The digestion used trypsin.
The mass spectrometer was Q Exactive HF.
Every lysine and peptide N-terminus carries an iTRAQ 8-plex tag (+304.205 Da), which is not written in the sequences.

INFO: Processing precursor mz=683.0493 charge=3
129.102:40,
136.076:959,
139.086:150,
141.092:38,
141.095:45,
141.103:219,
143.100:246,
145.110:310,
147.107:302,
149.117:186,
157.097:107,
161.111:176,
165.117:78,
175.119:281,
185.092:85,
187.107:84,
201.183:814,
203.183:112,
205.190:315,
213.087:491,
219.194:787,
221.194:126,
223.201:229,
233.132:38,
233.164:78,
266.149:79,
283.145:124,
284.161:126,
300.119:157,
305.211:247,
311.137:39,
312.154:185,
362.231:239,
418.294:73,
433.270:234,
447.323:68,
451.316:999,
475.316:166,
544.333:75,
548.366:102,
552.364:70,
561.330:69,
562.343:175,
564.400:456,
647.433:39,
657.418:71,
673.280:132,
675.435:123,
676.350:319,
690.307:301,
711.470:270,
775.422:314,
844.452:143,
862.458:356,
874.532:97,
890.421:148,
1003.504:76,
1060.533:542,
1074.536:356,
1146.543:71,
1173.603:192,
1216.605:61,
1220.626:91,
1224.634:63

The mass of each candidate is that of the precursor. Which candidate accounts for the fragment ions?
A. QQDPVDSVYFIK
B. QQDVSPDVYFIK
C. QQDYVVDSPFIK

Option: B; peptide: QQDVSPDVYFIK.

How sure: 0.99
Fragment ions:
y1	451.316
y2	564.400
y3	711.470
y4	874.532
b1	433.270
b2	561.330
b3	676.350
b4	775.422
b5	862.458
b7	1074.536
b8	1173.603
b5-H2O	844.452
int(VSP-H2O)	266.149
int(VSP)	284.161
int(SPD)	300.119
int(PDV)	312.154
Imm-Y	136.076
whole tag	305.211